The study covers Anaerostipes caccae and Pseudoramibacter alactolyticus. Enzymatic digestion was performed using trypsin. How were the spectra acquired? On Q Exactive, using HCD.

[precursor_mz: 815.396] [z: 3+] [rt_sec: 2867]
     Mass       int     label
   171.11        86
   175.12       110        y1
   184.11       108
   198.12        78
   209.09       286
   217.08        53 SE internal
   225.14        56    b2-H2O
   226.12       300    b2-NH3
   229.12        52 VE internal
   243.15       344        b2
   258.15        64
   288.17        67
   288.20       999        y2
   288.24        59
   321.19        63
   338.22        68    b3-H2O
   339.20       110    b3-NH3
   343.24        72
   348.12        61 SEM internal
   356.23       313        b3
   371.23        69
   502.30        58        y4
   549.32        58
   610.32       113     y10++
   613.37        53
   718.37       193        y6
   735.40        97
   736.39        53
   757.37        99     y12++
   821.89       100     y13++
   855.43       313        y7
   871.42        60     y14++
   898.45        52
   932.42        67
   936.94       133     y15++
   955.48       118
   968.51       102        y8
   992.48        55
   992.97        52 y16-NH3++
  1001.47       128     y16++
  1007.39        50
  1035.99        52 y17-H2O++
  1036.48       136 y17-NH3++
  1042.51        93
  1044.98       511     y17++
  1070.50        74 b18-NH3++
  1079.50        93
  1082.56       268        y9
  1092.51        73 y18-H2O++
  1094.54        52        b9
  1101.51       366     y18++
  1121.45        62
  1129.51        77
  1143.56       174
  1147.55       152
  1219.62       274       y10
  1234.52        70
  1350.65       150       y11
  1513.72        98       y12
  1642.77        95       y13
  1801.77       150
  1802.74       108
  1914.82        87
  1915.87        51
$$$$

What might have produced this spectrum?
NKISEMVEYMHNLHSEVDIR 99%